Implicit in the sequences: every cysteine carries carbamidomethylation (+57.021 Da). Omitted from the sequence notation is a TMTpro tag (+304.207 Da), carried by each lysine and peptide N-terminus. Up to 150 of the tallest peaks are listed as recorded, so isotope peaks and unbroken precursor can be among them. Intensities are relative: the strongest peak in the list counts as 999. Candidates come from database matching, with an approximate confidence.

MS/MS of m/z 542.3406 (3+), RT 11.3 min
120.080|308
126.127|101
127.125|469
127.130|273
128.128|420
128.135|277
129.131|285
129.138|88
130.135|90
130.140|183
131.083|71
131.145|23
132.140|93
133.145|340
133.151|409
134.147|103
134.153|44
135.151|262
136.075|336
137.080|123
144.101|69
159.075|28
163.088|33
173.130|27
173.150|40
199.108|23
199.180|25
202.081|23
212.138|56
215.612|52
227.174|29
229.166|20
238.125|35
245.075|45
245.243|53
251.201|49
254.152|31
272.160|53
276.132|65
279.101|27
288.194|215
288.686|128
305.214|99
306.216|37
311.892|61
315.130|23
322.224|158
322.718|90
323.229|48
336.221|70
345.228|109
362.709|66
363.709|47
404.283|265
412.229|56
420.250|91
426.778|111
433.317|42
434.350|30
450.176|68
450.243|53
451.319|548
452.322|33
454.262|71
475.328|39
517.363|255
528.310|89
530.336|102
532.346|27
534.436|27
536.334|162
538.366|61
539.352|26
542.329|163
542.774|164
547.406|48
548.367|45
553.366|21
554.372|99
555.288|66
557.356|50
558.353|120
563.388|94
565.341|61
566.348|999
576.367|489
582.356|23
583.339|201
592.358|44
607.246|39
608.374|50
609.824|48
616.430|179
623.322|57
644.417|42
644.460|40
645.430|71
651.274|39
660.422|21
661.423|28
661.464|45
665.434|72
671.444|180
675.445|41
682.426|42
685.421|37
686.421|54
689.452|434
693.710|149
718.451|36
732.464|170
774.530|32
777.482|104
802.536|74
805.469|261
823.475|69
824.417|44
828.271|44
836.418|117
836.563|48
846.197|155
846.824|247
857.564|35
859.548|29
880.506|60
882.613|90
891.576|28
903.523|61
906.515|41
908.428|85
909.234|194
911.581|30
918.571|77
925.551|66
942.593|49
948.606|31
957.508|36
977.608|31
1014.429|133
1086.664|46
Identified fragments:
* 451.319 = y(1) +K
* 566.348 = y(2) +D
* 823.475 = y(5) +GTV
* 576.367 = b(3) +IGT
* 689.452 = b(4) +L
* 802.536 = b(5) +L
* 859.548 = b(6) +G
* 805.469 = y(5)-H2O
* 918.571 = y(6)-H2O
* 558.353 = b(3)-H2O
* 671.444 = b(4)-H2O
* 942.593 = b(7)-H2O
* 548.367 = a(3)
* 536.334 = precursor-H2O+++
* 254.152 = internal GTL-H2O
* 272.160 = internal GTL
* 305.214 = whole tag
* 126.127 = reporter
* 127.125 = reporter
* 127.130 = reporter
* 128.128 = reporter
* 128.135 = reporter
* 129.131 = reporter
* 129.138 = reporter
* 130.135 = reporter
* 130.140 = reporter
* 131.145 = reporter
* 132.140 = reporter
* 133.145 = reporter
* 133.151 = reporter
* 134.147 = reporter
* 134.153 = reporter
* 135.151 = reporter
* 306.216 = whole tag isotope
* 452.322 = y(1) isotope
Match: IGTLLGTVDK
How sure: 99%
Modifications: only the fixed ones | Elemental formula: C61[13C]14H131N13[15N]4O21 | Bond coverage: 6 of 9 | Protein match: Eukaryotic translation initiation factor 3 subunit F (EIF3F, O00303) | Taxon: Homo sapiens

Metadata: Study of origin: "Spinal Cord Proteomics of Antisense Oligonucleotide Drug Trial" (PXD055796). This one is from Homo sapiens. Post-mortem spinal cord tissue from C9orf72 ALS patients treated with the antisense oligonucleotide BIIB078, untreated C9orf72 ALS cases and controls was profiled by global proteomics to assess target engagement and proteome changes. Samples were TMT-multiplexed in two batches, each fractionated offline by high-pH reversed-phase chromatography. Recorded for this sample: run type: fraction series; material: spinal cord tissue; extract: high-pH reversed-phase peptide fraction; fraction: 28. Enzyme: trypsin. Data were collected with HCD fragmentation on Orbitrap Astral.